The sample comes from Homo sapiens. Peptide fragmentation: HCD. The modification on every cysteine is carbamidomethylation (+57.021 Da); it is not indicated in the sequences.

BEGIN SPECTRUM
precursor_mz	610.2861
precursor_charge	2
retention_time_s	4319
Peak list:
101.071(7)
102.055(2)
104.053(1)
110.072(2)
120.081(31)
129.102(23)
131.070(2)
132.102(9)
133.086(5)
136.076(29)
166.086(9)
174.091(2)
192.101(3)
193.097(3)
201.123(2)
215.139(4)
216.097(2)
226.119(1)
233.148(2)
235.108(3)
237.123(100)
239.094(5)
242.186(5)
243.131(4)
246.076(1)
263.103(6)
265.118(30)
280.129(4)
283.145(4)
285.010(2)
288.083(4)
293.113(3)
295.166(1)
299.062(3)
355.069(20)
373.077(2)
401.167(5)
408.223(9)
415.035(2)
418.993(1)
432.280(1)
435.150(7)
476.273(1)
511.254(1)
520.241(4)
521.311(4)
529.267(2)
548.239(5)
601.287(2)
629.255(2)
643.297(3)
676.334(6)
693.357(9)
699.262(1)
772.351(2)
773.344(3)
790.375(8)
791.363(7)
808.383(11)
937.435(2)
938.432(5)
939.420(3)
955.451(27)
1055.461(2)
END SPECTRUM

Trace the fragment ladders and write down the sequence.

Given a precursor m/z of 610.2861 and a charge of 2+, the neutral mass equals 1218.558 Da.

y series, C-terminal end first, starting from the mass of water plus a proton (19.018):
y1 166.086: +147.068 = F
y2 280.129: +114.043 = N
y3 408.223: +128.094 = K
y4 521.311: +113.088 = L/I
y6 693.357: +172.046 = a gap (could be D + G, in either order)
y7 808.383: +115.026 = a gap consistent with D
y8 955.451: +147.068 = F
Last y -> MH+ (whole peptide): 264.11 = a gap (could be T + Y, in either order)

Reading the b ions from the N-terminus, with a proton (1.007) as the start:
b2 265.118: +264.111 = a gap (could be T + Y, in either order)
b? 699.262: +434.144 = a gap that this step does not resolve

That gives (264.111 Da)F(115.026 Da)(172.046 Da)LKNF; these steps do not settle the rest. Each L may be isoleucine.

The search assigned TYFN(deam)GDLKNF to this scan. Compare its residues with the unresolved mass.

264.111: TY, 264.111 by calculation
115.026: N(deam), 115.027 by calculation
172.046: GD, 172.048 by calculation
Its calculated mass is 1218.556 Da, and the precursor gives 1218.558.

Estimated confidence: 0.99
Marked peaks: immonium F (120.081) | immonium Y (136.076) | y1 (166.086) | a2 (237.123) | internal LK (242.186) | y2-NH3 (263.103) | b2 (265.118) | y2 (280.129) | internal N(deam)GD (288.083) | internal N(deam)GDL (401.167) | y3 (408.223) | internal FN(deam)GD (435.150) | y4 (521.311) | y6-NH3 (676.334) | y6 (693.357) | b6 (699.262) | y7-H2O (790.375) | y7-NH3 (791.363) | y7 (808.383) | y8-H2O (937.435) | y8-NH3 (938.432) | y8 (955.451)